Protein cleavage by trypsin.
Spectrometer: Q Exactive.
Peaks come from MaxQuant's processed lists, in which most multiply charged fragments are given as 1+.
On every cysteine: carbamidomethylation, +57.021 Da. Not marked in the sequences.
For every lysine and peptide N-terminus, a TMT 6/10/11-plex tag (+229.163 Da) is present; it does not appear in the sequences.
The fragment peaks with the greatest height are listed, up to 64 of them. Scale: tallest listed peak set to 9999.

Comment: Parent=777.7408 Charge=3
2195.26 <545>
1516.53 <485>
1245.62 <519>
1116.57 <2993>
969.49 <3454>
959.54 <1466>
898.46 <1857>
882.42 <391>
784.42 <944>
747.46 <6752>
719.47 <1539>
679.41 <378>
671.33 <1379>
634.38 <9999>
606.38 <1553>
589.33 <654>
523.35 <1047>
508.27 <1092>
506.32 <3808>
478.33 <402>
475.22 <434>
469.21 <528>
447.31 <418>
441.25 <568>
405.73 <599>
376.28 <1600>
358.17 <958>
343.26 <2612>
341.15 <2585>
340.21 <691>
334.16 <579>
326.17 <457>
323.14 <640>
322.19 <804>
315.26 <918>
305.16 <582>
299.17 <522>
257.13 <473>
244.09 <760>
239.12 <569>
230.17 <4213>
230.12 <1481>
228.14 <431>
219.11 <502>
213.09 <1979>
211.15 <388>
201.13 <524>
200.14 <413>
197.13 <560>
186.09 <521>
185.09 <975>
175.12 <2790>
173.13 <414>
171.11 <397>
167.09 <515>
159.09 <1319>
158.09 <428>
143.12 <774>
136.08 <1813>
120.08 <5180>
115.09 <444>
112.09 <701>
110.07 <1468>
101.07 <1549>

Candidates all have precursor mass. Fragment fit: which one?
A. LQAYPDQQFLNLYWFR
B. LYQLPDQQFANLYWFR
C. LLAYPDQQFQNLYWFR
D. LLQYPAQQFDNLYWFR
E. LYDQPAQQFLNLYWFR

B

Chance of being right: 0.99
Ions assigned:
101.07	imm(Q)
112.09	imm(R-NH3)
120.08	imm(F)
136.08	imm(Y)
158.09	y1-NH3
159.09	imm(W)
175.12	y1
185.09	PD-CO internal
186.09	AN internal
200.14	NL-CO internal
211.15	LP internal
213.09	PD internal
219.11	FA internal
228.14	NL internal
230.17	tag ion
244.09	DQ internal
257.13	QQ internal
299.17	ANL internal
305.16	y2-NH3
315.26	a1
322.19	y2
326.17	LPD internal
334.16	WF internal
341.15	PDQ internal
343.26	b1
469.21	PDQQ internal
478.33	a2
506.32	b2
508.27	y3
606.38	a3
634.38	b3
671.33	y4
719.47	a4
747.46	b4
784.42	y5
898.46	y6
959.54	b6
969.49	y7
1116.57	y8